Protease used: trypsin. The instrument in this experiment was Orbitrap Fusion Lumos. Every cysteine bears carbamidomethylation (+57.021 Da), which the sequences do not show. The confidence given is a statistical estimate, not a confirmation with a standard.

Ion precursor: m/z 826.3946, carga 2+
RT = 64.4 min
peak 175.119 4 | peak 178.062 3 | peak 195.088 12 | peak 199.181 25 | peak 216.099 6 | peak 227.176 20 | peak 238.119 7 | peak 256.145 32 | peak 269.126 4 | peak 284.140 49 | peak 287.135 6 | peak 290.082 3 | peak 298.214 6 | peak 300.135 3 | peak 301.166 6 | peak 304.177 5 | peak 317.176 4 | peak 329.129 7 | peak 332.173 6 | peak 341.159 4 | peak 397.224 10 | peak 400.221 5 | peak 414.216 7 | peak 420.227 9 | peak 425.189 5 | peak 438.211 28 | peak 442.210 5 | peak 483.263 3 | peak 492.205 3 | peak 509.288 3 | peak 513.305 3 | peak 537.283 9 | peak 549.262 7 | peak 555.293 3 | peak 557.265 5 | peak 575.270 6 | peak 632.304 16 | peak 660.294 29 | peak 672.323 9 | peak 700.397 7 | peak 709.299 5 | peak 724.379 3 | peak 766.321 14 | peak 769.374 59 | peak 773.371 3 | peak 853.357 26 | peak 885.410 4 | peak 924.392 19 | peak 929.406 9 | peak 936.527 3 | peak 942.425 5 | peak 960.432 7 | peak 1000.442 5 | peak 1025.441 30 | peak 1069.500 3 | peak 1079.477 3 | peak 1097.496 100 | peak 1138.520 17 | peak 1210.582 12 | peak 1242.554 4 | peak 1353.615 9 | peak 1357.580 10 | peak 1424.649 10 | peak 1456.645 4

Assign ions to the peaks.
y10 = 1097.496; y7 = 769.374; internal PACPPH = 660.294; y4 = 438.211; y11 = 1210.582; y2-H2O = 195.088; internal PWL = 397.224; b5-H2O = 537.283; y8 = 929.406; y6 = 672.323; a4 = 414.216; b3-H2O = 238.119; internal PAC = 329.129; y5 = 575.270; internal PPH = 332.173; b4 = 442.210; y9 = 1000.442; y3 = 341.159; internal CPPH = 492.205; b5 = 555.293

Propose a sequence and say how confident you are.
#1 GTPWLPACPPHPQGH (99%)